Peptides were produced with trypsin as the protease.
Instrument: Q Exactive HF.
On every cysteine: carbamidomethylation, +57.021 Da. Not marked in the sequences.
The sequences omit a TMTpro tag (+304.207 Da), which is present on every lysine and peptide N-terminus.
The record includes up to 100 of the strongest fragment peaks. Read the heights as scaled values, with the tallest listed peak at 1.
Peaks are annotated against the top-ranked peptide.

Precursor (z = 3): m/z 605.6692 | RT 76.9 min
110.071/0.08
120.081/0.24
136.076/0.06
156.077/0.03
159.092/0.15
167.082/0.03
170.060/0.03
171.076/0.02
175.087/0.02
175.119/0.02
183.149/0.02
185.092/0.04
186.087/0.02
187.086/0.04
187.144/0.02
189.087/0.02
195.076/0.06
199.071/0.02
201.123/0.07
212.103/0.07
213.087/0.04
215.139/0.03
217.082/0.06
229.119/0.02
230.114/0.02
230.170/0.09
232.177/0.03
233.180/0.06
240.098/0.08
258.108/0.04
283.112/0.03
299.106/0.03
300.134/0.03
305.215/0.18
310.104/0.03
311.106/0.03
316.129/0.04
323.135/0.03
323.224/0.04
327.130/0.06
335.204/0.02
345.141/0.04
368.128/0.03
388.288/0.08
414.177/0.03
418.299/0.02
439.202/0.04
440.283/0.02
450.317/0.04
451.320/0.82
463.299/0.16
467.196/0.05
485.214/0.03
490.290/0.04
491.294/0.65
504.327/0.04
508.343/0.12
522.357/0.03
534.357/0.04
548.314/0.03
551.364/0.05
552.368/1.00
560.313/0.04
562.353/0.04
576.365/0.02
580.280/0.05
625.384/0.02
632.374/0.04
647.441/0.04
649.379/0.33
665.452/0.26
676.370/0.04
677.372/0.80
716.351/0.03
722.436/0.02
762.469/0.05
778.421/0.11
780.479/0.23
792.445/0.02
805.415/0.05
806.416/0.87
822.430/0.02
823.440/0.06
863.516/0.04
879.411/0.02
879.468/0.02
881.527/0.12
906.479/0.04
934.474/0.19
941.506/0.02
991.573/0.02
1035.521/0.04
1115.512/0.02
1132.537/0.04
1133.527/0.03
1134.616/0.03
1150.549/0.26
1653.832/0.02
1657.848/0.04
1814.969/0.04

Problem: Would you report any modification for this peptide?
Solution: None to report.

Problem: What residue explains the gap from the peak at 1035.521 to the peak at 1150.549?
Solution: A gap of 115.028 fits aspartate (D), residue mass 115.027.

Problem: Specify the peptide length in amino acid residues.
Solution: A total of 9 residues.

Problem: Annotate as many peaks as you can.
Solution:
y2 552.368
b3 806.416
y1 451.320
b2 677.372
b1 491.294
a2 649.379
y3 665.452
b6 1150.549
y4 780.479
b4 934.474
tag ion 305.215
a1 463.299
W immonium 159.092
y5 881.527
a3 778.421
int EQ-H2O 240.098
int DL-CO 201.123
int QT-H2O 212.103
int QTD-H2O 327.130
int TD 217.082
y4-H2O 762.469
y3-H2O 647.441
int EQ 258.108
b6-H2O 1132.537
a4 906.479
b5 1035.521
y5-H2O 863.516
y2-H2O 534.357
int WE 316.129
int QTD 345.141
b6-NH3 1133.527
int LT 215.139
int TD-H2O 199.071
int TD-CO 189.087
int LT-CO 187.144
y6-H2O 991.573
int QT 230.114
int DL 229.119

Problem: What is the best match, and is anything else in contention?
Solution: WWEQTDLTK
Estimated confidence: 99%

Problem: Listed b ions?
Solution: b1, b2, b3, b4, b5 and b6.